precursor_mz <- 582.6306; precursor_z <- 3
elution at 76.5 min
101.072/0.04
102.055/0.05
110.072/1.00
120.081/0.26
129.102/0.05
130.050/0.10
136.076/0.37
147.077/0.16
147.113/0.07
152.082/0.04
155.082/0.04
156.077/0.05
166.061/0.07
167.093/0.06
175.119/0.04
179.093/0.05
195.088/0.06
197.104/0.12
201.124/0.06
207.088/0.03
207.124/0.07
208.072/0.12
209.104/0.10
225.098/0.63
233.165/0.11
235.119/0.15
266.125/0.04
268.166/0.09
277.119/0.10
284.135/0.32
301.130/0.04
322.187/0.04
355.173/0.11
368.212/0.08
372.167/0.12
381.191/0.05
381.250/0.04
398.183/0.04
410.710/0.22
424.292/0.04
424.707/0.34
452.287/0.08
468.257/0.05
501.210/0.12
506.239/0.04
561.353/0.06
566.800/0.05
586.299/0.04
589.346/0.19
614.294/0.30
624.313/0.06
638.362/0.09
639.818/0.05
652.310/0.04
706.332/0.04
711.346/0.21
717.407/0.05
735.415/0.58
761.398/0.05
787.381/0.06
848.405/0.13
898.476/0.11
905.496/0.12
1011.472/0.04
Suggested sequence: SHFELPHYPGLLAHQ - 0.99
Chemical formula: C82H116N22O21; Theoretical neutral mass: 1744.8685 Da; Error: +0.8 ppm; Explained intensity: 81%; Bonds covered: 12 of 14
Marked peaks: 101.072 [immonium Q]; 102.055 [immonium E]; 110.072 [immonium H]; 120.081 [immonium F]; 130.050 [y1-NH3]; 136.076 [immonium Y]; 147.077 [y1]; 155.082 [int(PG)]; 197.104 [a2]; 207.088 [b2-H2O]; 207.124 [int(PH-CO)]; 209.104 [int(AH)]; 225.098 [b2]; 235.119 [int(PH)]; 266.125 [y2-H2O]; 268.166 [int(PGL)]; 277.119 [int(FE)]; 284.135 [y2]; 301.130 [int(HY)]; 322.187 [int(LAH)]; 355.173 [y3]; 368.212 [y7 2+]; 372.167 [b3]; 381.250 [int(PGLL)]; 398.183 [int(PHY)]; 424.707 [b7 2+]; 452.287 [int(PGLLA)]; 468.257 [y4]; 501.210 [b4]; 506.239 [b8 2+]; 566.800 [y10 2+]; 586.299 [a5]; 589.346 [int(PGLLAH)]; 614.294 [b5]; 638.362 [y6]; 639.818 [b11 2+]; 711.346 [b6]; 735.415 [y7]; 761.398 [y13 2+]; 848.405 [b7]; 898.476 [y8]; 1011.472 [b8]

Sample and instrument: The biological source of the sample is Homo sapiens. Conditions of this sample: material: saliva; clinical group: healthy; fraction: 3. The peptide ions were fragmented by HCD.